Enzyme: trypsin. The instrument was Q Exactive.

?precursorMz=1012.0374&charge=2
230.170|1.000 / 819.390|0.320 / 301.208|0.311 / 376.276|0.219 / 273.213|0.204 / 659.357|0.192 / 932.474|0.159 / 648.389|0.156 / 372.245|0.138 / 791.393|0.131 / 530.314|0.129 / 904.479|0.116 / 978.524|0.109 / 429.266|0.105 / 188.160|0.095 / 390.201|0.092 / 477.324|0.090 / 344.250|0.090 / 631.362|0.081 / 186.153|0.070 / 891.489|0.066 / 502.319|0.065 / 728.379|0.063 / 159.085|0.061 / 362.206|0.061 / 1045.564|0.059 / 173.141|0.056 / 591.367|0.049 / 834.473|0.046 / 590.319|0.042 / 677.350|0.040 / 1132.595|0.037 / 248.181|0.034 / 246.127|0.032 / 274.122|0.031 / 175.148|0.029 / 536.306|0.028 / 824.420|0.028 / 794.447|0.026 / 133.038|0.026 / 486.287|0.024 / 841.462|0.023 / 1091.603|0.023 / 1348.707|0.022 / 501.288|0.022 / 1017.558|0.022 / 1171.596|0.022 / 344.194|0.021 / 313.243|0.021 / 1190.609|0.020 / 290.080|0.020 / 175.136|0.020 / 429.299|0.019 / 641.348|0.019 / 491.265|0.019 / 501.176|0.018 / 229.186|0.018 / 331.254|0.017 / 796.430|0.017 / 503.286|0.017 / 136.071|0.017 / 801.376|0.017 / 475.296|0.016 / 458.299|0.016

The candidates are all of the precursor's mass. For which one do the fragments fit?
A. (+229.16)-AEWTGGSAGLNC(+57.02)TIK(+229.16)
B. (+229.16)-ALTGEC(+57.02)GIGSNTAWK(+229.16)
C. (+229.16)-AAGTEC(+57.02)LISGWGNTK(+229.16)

C ((+229.16)-AAGTEC(+57.02)LISGWGNTK(+229.16)). Matched b and y ions by option: 2 for A, 2 for B and 17 for C.

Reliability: 0.99
Fragment matches:
y1+ 376.276
y2+ 477.324
y3+ 591.367
y4+ 648.389
y5+ 834.473
y6+ 891.489
y7+ 978.524
y8+ 1091.603
b1+ 301.208
b2+ 372.245
b3+ 429.266
b4+ 530.314
b5+ 659.357
b6+ 819.390
b7+ 932.474
b8+ 1045.564
b9+ 1132.595
y4-NH3+ 631.362
b5-H2O+ 641.348
b6-H2O+ 801.376
b10-H2O+ 1171.596
a1+ 273.213
a2+ 344.250
a4+ 502.319
a6+ 791.393
a7+ 904.479
a8+ 1017.558
int. C(+57.02)L-CO 246.127
int. C(+57.02)L 274.122
int. EC(+57.02) 290.080
whole tag 230.170